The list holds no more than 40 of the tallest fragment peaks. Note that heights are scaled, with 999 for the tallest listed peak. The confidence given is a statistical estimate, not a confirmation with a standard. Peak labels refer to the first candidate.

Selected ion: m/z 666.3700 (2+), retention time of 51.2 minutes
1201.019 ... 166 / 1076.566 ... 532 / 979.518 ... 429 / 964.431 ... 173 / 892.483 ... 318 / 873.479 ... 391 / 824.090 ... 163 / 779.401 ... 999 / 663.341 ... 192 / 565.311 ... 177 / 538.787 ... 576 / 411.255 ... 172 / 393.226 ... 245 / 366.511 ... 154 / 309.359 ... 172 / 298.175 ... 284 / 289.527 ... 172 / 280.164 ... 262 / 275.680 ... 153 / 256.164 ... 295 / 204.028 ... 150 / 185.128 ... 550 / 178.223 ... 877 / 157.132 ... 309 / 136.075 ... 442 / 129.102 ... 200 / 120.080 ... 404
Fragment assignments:
- imm F, 120.08
- a2, 157.13
- b2, 185.13
- b3, 256.16
- internal PSI-H2O, 280.16
- internal PSI, 298.18
- y3, 393.23
- internal PSIL, 411.26
- y10++, 538.79
- y7, 779.40
- y8, 892.48
- y9, 979.52
- y10, 1076.57
Top candidate: AIAPSILSADFAR
Posterior probability: 99%
Elemental formula: C60H98N16O18; Calculated mass: 1330.7245 Da; Error: +0.7 ppm; Share of listed intensity explained: 60%; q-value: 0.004; Termini: one end was not made by the enzyme; Residues the ladder does not order: A1-I2, L7-D10, F11-R13

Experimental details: Proteolytic enzyme: trypsin. Note that the data were acquired on Orbitrap Fusion Lumos with HCD fragmentation.